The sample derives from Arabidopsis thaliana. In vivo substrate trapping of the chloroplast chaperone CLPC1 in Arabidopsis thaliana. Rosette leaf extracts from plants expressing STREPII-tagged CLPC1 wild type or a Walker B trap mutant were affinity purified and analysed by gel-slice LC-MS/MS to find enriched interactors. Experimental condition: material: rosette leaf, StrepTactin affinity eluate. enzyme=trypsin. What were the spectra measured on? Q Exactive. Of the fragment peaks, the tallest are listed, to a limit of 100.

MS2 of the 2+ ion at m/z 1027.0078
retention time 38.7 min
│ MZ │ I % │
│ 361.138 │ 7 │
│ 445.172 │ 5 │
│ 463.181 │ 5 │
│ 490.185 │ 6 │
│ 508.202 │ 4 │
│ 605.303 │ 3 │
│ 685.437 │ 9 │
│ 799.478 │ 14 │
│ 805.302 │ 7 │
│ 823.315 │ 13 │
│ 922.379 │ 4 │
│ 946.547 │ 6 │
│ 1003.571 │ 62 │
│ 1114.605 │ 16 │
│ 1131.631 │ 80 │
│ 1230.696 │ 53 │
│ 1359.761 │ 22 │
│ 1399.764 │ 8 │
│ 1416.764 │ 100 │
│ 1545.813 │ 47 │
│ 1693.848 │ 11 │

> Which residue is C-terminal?
It is arginine (R).

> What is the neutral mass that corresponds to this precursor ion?
2052.001 Da [(m/z − 1.00728) × 2].

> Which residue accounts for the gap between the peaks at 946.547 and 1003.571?
They sit 57.024 apart, and that matches glycine (G) (residue mass 57.021).

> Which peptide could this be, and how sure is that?
SGDTFEGEVQGFNGGGLLIR, 99%

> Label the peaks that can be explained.
361.14: b4; 463.18: internal FEGE; 508.20: b5; 685.44: y7; 799.48: y8; 805.30: b8-H2O; 823.32: b8; 922.38: b9; 946.55: y9; 1003.57: y10; 1114.61: y11-NH3; 1131.63: y11; 1230.70: y12; 1359.76: y13; 1416.76: y14; 1545.81: y15

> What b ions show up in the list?
b4, b5, b8 and b9.